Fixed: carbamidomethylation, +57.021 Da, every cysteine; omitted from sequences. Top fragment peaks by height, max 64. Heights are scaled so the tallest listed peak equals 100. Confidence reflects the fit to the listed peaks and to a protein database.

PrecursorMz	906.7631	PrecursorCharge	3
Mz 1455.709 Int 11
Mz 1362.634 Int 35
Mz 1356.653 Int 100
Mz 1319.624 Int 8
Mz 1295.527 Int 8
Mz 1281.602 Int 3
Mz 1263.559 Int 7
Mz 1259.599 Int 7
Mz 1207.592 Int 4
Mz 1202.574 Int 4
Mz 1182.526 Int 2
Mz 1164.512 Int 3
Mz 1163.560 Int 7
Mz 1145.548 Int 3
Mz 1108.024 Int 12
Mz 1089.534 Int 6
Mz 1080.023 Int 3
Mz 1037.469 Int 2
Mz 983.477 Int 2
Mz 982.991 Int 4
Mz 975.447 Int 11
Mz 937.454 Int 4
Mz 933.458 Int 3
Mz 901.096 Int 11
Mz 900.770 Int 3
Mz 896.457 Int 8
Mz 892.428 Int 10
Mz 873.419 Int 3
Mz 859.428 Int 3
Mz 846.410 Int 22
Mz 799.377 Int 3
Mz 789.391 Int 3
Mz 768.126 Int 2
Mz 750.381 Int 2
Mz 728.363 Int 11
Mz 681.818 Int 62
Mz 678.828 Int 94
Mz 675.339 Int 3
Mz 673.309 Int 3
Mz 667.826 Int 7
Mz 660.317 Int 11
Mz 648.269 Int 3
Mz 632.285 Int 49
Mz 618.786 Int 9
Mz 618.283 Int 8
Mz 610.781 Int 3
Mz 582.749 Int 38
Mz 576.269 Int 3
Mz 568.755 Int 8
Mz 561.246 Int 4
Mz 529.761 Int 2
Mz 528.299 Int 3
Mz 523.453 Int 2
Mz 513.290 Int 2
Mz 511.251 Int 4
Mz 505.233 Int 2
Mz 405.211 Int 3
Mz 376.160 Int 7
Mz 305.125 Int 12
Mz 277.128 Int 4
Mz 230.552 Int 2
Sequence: (carb)-GGFAQGGHSQGHVVPGGGLEGGGVASQDR 99%
PTMs: carbamylation on the N-terminus
Formula: C112H172N40O40
Bonds covered: 17 of 28
From protein: Scaffold attachment factor B2 (SAFB2, Q14151)
Position in protein: 904-932
Protein's organism: Homo sapiens
Residues whose order the peaks leave open: G2-F3, G7-H12, G18-L19, S26-R29
Marked peaks: 505.233 y(4); 576.269 y(5); 675.339 y(6); 789.391 y(8); 846.410 y(9); 975.447 y(10); 1145.548 y(12); 1202.574 y(13); 1259.599 y(14); 1356.653 y(15); 678.828 y(15)++; 1455.709 y(16); 728.363 y(16)++; 1108.024 y(24)++; 1207.592 y(26)++; 873.419 y(28)+++; 305.125 b(3); 376.160 b(4); 561.246 b(6); 1164.512 b(12); 582.749 b(12)++; 1263.559 b(13); 632.285 b(13)++; 1362.634 b(14); 681.818 b(14)++; 1163.560 y(25)-NH3++; 673.309 b(14)-NH3++; 277.128 a(3); 900.770 precursor-H2O+++; 901.096 precursor-NH3+++; 511.251 int. PGGGLE

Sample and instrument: The sample under study is from Homo sapiens. Recorded for this sample: strain: U2OS; treatment: untreated; time: 0 h; extract: His10-SUMO-2 conjugate purification (denaturing). Peptides were produced with trypsin as the protease. For these spectra the fragmentation method was HCD.